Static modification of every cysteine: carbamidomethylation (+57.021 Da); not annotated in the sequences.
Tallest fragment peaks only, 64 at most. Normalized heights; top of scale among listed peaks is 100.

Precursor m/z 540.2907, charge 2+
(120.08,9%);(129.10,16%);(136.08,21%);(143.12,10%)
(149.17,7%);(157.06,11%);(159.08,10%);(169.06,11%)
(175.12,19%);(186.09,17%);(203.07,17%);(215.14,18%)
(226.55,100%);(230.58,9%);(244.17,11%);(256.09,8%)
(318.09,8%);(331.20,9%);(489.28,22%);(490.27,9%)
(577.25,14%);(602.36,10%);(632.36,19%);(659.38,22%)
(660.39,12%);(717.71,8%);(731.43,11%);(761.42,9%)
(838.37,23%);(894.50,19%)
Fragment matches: {"244.17": "y2", "331.20": "y3", "632.36": "y6", "731.43": "y7", "894.50": "y8", "186.09": "b2", "129.10": "y1-H2O", "169.06": "b2-NH3", "136.08": "imm(Y)"}
Peptide: GQYVSLTSPK
Match confidence: very strong, 99%
Mods: none | Precursor mass error: +0.9 ppm | Cleavages seen: 5 of 9 | Neutral mass: 1078.567 Da | Order not shown by the fragments: G1-Q2, S5-T7, P9-K10

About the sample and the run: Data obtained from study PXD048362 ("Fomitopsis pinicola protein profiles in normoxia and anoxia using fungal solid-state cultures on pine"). Organism(s): Fomitopsis pinicola. Enzyme used for proteolysis: trypsin. The data come from Orbitrap Exploris 480.